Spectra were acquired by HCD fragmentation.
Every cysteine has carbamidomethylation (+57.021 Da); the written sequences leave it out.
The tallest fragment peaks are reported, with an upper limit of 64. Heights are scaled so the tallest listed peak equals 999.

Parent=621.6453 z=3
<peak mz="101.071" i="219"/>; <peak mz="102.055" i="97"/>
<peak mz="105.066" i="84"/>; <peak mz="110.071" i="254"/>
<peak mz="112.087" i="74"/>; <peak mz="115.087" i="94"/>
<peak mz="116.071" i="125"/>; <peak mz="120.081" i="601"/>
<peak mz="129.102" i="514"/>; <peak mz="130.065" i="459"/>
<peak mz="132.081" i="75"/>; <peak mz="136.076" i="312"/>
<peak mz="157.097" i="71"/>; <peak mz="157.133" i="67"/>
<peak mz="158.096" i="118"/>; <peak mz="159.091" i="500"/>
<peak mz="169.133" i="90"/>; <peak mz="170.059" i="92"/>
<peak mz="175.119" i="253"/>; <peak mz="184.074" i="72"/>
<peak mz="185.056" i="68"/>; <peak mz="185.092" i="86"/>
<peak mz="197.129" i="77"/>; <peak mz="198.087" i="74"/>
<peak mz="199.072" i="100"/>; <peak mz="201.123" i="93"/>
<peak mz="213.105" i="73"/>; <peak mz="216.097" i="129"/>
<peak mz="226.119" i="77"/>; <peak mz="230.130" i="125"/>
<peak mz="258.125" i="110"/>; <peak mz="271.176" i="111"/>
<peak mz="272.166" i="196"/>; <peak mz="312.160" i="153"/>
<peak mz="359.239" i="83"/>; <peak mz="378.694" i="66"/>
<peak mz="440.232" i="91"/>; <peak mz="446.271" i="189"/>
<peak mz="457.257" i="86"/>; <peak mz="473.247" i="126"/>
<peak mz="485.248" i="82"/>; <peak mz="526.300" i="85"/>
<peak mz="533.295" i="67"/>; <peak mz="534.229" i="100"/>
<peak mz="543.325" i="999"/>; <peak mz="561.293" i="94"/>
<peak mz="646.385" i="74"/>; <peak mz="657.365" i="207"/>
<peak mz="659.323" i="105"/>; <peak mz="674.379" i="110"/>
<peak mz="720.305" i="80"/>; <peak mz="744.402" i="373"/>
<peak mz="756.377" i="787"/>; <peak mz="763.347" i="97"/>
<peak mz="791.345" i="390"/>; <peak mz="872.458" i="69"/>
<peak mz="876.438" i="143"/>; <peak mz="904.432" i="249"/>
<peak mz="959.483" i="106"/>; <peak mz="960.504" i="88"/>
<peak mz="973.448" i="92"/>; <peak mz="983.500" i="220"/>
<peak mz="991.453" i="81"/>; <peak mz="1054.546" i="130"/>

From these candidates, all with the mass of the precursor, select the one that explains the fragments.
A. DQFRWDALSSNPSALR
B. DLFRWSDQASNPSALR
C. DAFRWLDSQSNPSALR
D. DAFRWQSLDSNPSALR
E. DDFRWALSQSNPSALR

Candidate E.

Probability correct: 99%
Fragment assignments: y1 (175.119) | y3 (359.239) | y4 (446.271) | y5 (543.325) | y5^2 (272.166) | y6 (657.365) | y7 (744.402) | y8 (872.458) | y9 (959.483) | b4 (534.229) | b5 (720.305) | b6 (791.345) | b7 (904.432) | b8 (991.453) | y2-17 (271.176) | y5-17 (526.300) | b8-18 (973.448) | a6 (763.347) | a7 (876.438) | int. PS-28 (157.097) | int. PS (185.092) | int. SQ-18 (198.087) | int. LS (201.123) | int. SQ (216.097) | int. WA-28 (230.130) | int. WA (258.125) | int. FRWA (561.293) | immonium Q (101.071) | immonium R-17 (112.087) | immonium F (120.081) | immonium W (159.091)